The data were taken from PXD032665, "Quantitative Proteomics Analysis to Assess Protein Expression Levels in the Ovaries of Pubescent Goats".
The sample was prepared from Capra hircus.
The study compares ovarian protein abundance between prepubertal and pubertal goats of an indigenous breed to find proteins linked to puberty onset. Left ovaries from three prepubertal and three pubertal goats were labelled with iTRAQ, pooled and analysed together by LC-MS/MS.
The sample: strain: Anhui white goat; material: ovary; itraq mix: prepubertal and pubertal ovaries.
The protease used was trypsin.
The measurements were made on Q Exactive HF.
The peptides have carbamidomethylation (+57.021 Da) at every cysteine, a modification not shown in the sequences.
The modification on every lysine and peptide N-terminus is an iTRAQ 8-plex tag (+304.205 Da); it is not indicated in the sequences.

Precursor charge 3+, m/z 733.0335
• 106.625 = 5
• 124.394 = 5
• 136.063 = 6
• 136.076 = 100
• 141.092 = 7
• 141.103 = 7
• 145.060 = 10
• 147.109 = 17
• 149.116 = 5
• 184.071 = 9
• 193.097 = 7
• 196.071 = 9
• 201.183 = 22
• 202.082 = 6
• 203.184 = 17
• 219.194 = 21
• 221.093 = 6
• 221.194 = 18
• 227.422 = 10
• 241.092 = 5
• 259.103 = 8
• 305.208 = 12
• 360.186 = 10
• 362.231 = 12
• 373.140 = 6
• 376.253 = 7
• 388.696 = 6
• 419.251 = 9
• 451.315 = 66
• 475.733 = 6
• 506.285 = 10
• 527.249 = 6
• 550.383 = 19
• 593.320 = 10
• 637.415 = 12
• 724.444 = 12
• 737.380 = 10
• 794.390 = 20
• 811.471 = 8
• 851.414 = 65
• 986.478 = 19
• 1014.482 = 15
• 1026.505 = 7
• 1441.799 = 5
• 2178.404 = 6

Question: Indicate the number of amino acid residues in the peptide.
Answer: 20 amino acid residues.

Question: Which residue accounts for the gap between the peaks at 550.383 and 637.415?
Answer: The residue matching the gap of 87.032 is serine (S), residue mass 87.032.

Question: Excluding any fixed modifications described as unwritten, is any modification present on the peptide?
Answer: Negative.

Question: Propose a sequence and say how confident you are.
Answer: GGSSSGGGYGSGGGGSSSVK (almost certain)

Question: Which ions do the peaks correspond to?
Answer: {"immonium Y": 136.076, "internal GS": 145.060, "internal SGG-H2O": 184.071, "internal GY-CO": 193.097, "internal SGG": 202.082, "internal GY": 221.093, "internal SGGG": 259.103, "intact tag": 305.208, "b_1+": 362.231, "b_2+": 419.251, "y_1+": 451.315, "b_3+": 506.285, "y_2+": 550.383, "b_4+": 593.320, "y_3+": 637.415, "y_4+": 724.444, "b_6+": 737.380, "b_7+": 794.390, "y_5+": 811.471, "b_8+": 851.414, "a_9+": 986.478, "b_9+": 1014.482}